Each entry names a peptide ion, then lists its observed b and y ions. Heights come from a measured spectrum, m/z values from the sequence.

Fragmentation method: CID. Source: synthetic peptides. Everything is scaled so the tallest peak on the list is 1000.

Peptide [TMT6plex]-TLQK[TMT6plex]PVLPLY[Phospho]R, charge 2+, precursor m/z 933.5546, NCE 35
<peaks>
331.2179 Th, 70 "b1"
418.1486 Th, 60 "y2"
444.3019 Th, 120 "b2"
469.2490 Th, 20 "y7 2+"
513.8392 Th, 30 "b5 2+"
531.2327 Th, 50 "y3"
563.3734 Th, 50 "b6 2+"
572.3605 Th, 240 "b3"
619.9155 Th, 210 "b7 2+"
628.2855 Th, 940 "y4"
647.8779 Th, 40 "y8 2+"
668.4418 Th, 20 "b8 2+"
711.9072 Th, 30 "y9 2+"
724.9839 Th, 170 "b9 2+"
741.3695 Th, 500 "y5"
768.4492 Th, 210 "y10 2+"
840.4379 Th, 160 "y6"
846.4987 Th, 150 "b10 2+"
937.4907 Th, 270 "y7"
1026.6711 Th, 50 "b5"
1125.7396 Th, 510 "b6"
1238.8236 Th, 1000 "b7"
1294.7485 Th, 120 "y8"
1335.8765 Th, 10 "b8"
1422.8071 Th, 10 "y9"
1448.9604 Th, 80 "b9"
1535.8912 Th, 60 "y10"
1691.9901 Th, 110 "b10"
</peaks>

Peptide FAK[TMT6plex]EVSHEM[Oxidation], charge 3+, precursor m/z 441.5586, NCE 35
<peaks>
166.0532 Th, 130 "y1"
219.1128 Th, 280 "b2"
260.0970 Th, 10 "y4 2+"
288.6890 Th, 410 "b3 2+"
295.0958 Th, 60 "y2"
309.6312 Th, 30 "y5 2+"
353.2103 Th, 290 "b4 2+"
374.1525 Th, 40 "y6 2+"
402.7445 Th, 480 "b5 2+"
432.1548 Th, 320 "y3"
446.2605 Th, 20 "b6 2+"
514.7900 Th, 170 "b7 2+"
519.1868 Th, 850 "y4"
552.7815 Th, 1000 "y7 2+"
576.3707 Th, 160 "b3"
579.3113 Th, 490 "b8 2+"
588.3000 Th, 320 "y8 2+"
618.2552 Th, 330 "y5"
705.4133 Th, 30 "b4"
747.2978 Th, 180 "y6"
</peaks>

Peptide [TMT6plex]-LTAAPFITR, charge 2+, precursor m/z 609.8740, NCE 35
<peaks>
175.1190 Th, 50 "y1"
276.1666 Th, 30 "y2"
343.2543 Th, 420 "b1"
389.2507 Th, 30 "y3"
444.3019 Th, 210 "b2"
515.3391 Th, 260 "b3"
536.3191 Th, 20 "y4"
586.3762 Th, 790 "b4"
633.3719 Th, 300 "y5"
683.4290 Th, 30 "b5"
704.4090 Th, 220 "y6"
775.4461 Th, 340 "y7"
830.4974 Th, 490 "b6"
876.4938 Th, 1000 "y8"
943.5814 Th, 280 "b7"
1044.6292 Th, 220 "b8"
</peaks>

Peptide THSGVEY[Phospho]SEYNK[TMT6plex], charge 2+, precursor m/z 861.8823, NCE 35
<peaks>
326.1459 Th, 170 "b3"
376.2757 Th, 480 "y1"
383.1674 Th, 90 "b4"
427.6577 Th, 50 "b7 2+"
471.1737 Th, 30 "b8 2+"
482.2358 Th, 210 "b5"
490.3187 Th, 380 "y2"
535.6949 Th, 40 "b9 2+"
556.7468 Th, 80 "y6 2+"
611.2784 Th, 230 "b6"
617.2266 Th, 120 "b10 2+"
621.2681 Th, 90 "y7 2+"
653.3820 Th, 550 "y3"
674.2481 Th, 70 "b11 2+"
699.3130 Th, 120 "y9 2+"
742.8290 Th, 300 "y10 2+"
782.4246 Th, 800 "y4"
811.3585 Th, 550 "y11 2+"
854.3080 Th, 290 "b7"
869.4566 Th, 560 "y5"
941.3400 Th, 120 "b8"
1070.3827 Th, 190 "b9"
1112.4863 Th, 610 "y6"
1233.4459 Th, 220 "b10"
1241.5288 Th, 460 "y7"
1340.5973 Th, 180 "y8"
1347.4889 Th, 310 "b11"
1397.6188 Th, 830 "y9"
1484.6508 Th, 1000 "y10"
</peaks>

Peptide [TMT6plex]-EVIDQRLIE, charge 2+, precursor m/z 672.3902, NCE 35
<peaks>
359.2128 Th, 90 "b1"
443.7533 Th, 30 "y7 2+"
458.2812 Th, 90 "b2"
485.7796 Th, 90 "b6 2+"
530.3297 Th, 20 "y4"
542.3217 Th, 80 "b7 2+"
571.3653 Th, 80 "b3"
598.8636 Th, 230 "b8 2+"
658.3882 Th, 750 "y5"
686.3922 Th, 1000 "b4"
773.4152 Th, 20 "y6"
814.4508 Th, 20 "b5"
886.4993 Th, 30 "y7"
985.5677 Th, 50 "y8"
</peaks>

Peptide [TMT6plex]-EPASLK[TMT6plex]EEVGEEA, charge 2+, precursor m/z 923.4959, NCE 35
<peaks>
359.2128 Th, 300 "b1"
456.2656 Th, 20 "b2"
504.2300 Th, 10 "y5"
527.3027 Th, 40 "b3"
542.8420 Th, 90 "b6 2+"
607.3633 Th, 230 "b7 2+"
614.3347 Th, 50 "b4"
616.8322 Th, 20 "y9 2+"
671.8846 Th, 710 "b8 2+"
721.4188 Th, 460 "b9 2+"
727.4188 Th, 60 "b5"
744.3932 Th, 100 "y12 2+"
749.9295 Th, 220 "b10 2+"
762.3152 Th, 10 "y7"
814.4508 Th, 540 "b11 2+"
878.9721 Th, 1000 "b12 2+"
1084.6766 Th, 60 "b6"
1119.5731 Th, 90 "y8"
1213.7192 Th, 40 "b7"
1232.6571 Th, 50 "y9"
1319.6892 Th, 60 "y10"
1342.7618 Th, 40 "b8"
1390.7263 Th, 20 "y11"
1487.7791 Th, 500 "y12"
</peaks>

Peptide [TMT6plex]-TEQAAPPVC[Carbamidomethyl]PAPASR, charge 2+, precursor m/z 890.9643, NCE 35
<peaks>
331.2179 Th, 40 "b1"
430.2408 Th, 40 "y4"
460.2605 Th, 120 "b2"
477.7449 Th, 20 "y9 2+"
526.2713 Th, 30 "y10 2+"
588.3190 Th, 190 "b3"
598.3307 Th, 100 "y6"
659.3562 Th, 420 "b4"
661.3377 Th, 10 "y13 2+"
730.3933 Th, 800 "b5"
758.3614 Th, 90 "y7"
827.4460 Th, 100 "b6"
857.4298 Th, 50 "y8"
954.4825 Th, 90 "y9"
1023.5672 Th, 70 "b8"
1051.5353 Th, 1000 "y10"
1122.5724 Th, 200 "y11"
1183.5979 Th, 60 "b9"
1193.6095 Th, 110 "y12"
1321.6681 Th, 80 "y13"
1351.6877 Th, 50 "b11"
1450.7107 Th, 50 "y14"
1606.8097 Th, 20 "b14"
</peaks>

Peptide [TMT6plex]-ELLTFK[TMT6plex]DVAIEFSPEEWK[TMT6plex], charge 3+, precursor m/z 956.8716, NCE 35
<peaks>
359.2128 Th, 80 "b1"
376.2757 Th, 150 "y1"
459.2502 Th, 50 "y5 2+"
472.2969 Th, 90 "b2"
502.7661 Th, 20 "y6 2+"
562.3550 Th, 180 "y2"
576.3004 Th, 20 "y7 2+"
585.3809 Th, 130 "b3"
595.8811 Th, 150 "b6 2+"
640.8217 Th, 20 "y8 2+"
653.3946 Th, 970 "b7 2+"
686.4286 Th, 40 "b4"
691.3976 Th, 110 "y3"
697.3637 Th, 40 "y9 2+"
702.9288 Th, 500 "b8 2+"
732.8823 Th, 10 "y10 2+"
738.4473 Th, 820 "b9 2+"
782.4164 Th, 20 "y11 2+"
794.9894 Th, 390 "b10 2+"
820.4402 Th, 70 "y4"
833.4970 Th, 30 "b5"
839.9299 Th, 30 "y12 2+"
859.5107 Th, 1000 "b11 2+"
917.4930 Th, 670 "y5"
933.0449 Th, 600 "b12 2+"
976.5609 Th, 640 "b13 2+"
1004.5250 Th, 370 "y6"
1018.5589 Th, 50 "y13 2+"
1089.6085 Th, 120 "b15 2+"
1092.0930 Th, 80 "y14 2+"
1142.6169 Th, 130 "y15 2+"
1151.5934 Th, 300 "y7"
1154.1299 Th, 130 "b16 2+"
1190.7549 Th, 20 "b6"
1199.1589 Th, 130 "y16 2+"
1247.1696 Th, 110 "b17 2+"
1255.7009 Th, 130 "y17 2+"
1280.6360 Th, 260 "y8"
1305.7819 Th, 40 "b7"
1393.7201 Th, 150 "y9"
1404.8502 Th, 40 "b8"
1464.7572 Th, 150 "y10"
1475.8873 Th, 40 "b9"
1563.8257 Th, 150 "y11"
1588.9714 Th, 20 "b10"
1678.8525 Th, 30 "y12"
1718.0140 Th, 20 "b11"
1865.0825 Th, 30 "b12"
1952.1145 Th, 20 "b13"
</peaks>

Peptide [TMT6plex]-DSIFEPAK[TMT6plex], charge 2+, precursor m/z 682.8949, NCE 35
<peaks>
345.1971 Th, 200 "b1"
376.2757 Th, 200 "y1"
432.2292 Th, 210 "b2"
447.3128 Th, 30 "y2"
544.3656 Th, 1000 "y3"
545.3132 Th, 450 "b3"
673.4082 Th, 130 "y4"
692.3817 Th, 210 "b4"
820.4766 Th, 420 "y5"
821.4243 Th, 920 "b5"
918.4770 Th, 30 "b6"
933.5607 Th, 100 "y6"
989.5141 Th, 90 "b7"
1020.5927 Th, 230 "y7"
</peaks>

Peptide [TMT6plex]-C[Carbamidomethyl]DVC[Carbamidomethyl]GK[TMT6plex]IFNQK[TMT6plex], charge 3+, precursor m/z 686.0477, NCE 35
<peaks>
376.2757 Th, 120 "y1"
390.2009 Th, 60 "b1"
504.3343 Th, 120 "y2"
505.2278 Th, 530 "b2"
589.8068 Th, 400 "b6 2+"
604.2962 Th, 100 "b3"
618.3773 Th, 220 "y3"
646.9082 Th, 390 "y7 2+"
719.8830 Th, 170 "b8 2+"
726.9235 Th, 240 "y8 2+"
764.3268 Th, 80 "b4"
765.4457 Th, 310 "y4"
776.9045 Th, 1000 "b9 2+"
821.3483 Th, 20 "b5"
833.9712 Th, 220 "y10 2+"
840.9337 Th, 190 "b10 2+"
878.5297 Th, 120 "y5"
1178.6062 Th, 10 "b6"
1291.6903 Th, 10 "b7"
1292.8091 Th, 10 "y7"
1438.7587 Th, 10 "b8"
</peaks>

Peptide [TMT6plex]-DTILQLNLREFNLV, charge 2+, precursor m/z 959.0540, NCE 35
<peaks>
345.2133 Th, 140 "y3"
445.7584 Th, 10 "y7 2+"
446.2448 Th, 120 "b2"
559.3289 Th, 210 "b3"
623.3511 Th, 30 "y10 2+"
648.8955 Th, 90 "b9 2+"
672.4130 Th, 210 "b4"
713.4168 Th, 150 "b10 2+"
777.4254 Th, 110 "y6"
786.9590 Th, 110 "y13 2+"
800.4716 Th, 260 "b5"
843.9725 Th, 1000 "b12 2+"
890.5094 Th, 120 "y7"
900.5145 Th, 830 "b13 2+"
913.5556 Th, 210 "b6"
1004.5524 Th, 160 "y8"
1027.5985 Th, 160 "b7"
1117.6365 Th, 220 "y9"
1140.6826 Th, 70 "b8"
1245.6949 Th, 200 "y10"
1296.7837 Th, 10 "b9"
1358.7791 Th, 260 "y11"
1471.8632 Th, 80 "y12"
1572.9108 Th, 170 "y13"
1686.9376 Th, 10 "b12"
</peaks>